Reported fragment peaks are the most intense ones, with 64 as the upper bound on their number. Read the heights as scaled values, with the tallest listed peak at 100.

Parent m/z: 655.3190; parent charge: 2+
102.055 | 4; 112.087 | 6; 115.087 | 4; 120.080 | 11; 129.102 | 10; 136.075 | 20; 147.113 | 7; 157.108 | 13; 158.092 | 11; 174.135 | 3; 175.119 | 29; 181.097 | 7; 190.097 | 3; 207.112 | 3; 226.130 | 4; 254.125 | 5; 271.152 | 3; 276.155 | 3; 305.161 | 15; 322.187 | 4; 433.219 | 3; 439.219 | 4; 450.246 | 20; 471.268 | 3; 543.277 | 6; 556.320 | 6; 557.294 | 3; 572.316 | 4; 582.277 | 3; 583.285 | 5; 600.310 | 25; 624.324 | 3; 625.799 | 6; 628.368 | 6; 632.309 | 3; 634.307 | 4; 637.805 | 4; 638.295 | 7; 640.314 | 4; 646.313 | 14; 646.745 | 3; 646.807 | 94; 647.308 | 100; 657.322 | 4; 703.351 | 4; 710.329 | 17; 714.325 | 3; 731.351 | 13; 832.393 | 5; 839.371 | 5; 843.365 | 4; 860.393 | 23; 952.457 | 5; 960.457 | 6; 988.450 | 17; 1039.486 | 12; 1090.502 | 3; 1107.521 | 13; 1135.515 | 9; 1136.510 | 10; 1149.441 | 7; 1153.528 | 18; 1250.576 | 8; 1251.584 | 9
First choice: RNSLEMEQFR (very high, 99%)
Chemical formula: C54H88N18O18S; Precursor error: -0.8 ppm; Matched intensity: 77%; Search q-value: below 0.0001; Neutral mass: 1308.623 Da; Order not fixed by the main ion series: none
Ions assigned:
- 175.12: y1+
- 322.19: y2+
- 450.25: y3+
- 710.33: y5+
- 839.37: y6+
- 952.46: y7+
- 1039.49: y8+
- 1153.53: y9+
- 271.15: b2+
- 471.27: b4+
- 600.31: b5+
- 731.35: b6+
- 860.39: b7+
- 988.45: b8+
- 1135.52: b9+
- 157.11: y1-H2O+
- 158.09: y1-NH3+
- 305.16: y2-NH3+
- 433.22: y3-NH3+
- 1136.51: y9-NH3+
- 254.13: b2-NH3+
- 583.29: b5-NH3+
- 714.33: b6-NH3+
- 843.37: b7-NH3+
- 572.32: a5+
- 703.35: a6+
- 832.39: a7+
- 960.46: a8+
- 1107.52: a9+
- 646.31: p-H2O++
- 646.81: p-NH3++
- 102.06: imm(E)
- 112.09: imm(R-NH3)
- 120.08: imm(F)
- 647.31: p-NH3++ isotope

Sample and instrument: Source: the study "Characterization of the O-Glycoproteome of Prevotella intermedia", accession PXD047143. Sample organism: Prevotella intermedia ATCC 25611 = DSM 20706. The sample: strain: ATCC 25611. The digestion used trypsin. The spectra were recorded on Orbitrap Fusion Lumos.